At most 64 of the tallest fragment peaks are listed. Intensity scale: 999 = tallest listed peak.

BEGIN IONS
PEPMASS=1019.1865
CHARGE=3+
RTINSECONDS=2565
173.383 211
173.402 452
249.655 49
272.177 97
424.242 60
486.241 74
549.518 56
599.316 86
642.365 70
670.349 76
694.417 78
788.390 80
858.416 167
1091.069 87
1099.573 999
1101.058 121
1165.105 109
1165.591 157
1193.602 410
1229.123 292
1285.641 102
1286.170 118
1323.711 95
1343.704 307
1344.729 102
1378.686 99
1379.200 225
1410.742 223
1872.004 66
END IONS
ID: WLADLAGMPASAGGTFVSGGSLANLSGLHAAR
Reliability: fairly high
Formula: C134H211N39O41S
Calculated mass: 3054.5345 Da
Explained intensity: 59%
Backbone bonds with an ion: 9 of 31
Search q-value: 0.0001
Source protein: L-2,4-diaminobutyrate decarboxylase (ddc, A0A0D8FQK6)
Organism: Ferrimicrobium acidiphilum
Fragment assignments: 1099.573 y24 2+ | 1193.602 y26 2+ | 1229.123 y27 2+ | 1410.742 y15 | 858.416 b8 | 1165.105 y25 2+ | 1285.641 y28 2+ | 1378.686 y30 2+ | 272.177 a2 | 1323.711 y14 | 1091.069 y24-NH3 2+ | 599.316 b5 | 670.349 b6 | 486.241 b4 | 1872.004 y20

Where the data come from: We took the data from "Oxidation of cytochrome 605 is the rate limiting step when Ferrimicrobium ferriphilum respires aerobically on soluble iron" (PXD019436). The sample was obtained from Ferrimicrobium acidiphilum DSM 19497. The sample: run type: fraction series; strain: DSM 19497; material: cells; fraction: basic reverse phase fraction 06. Cleaved with trypsin. The measurements used Orbitrap Fusion as the mass spectrometer and HCD for fragmentation.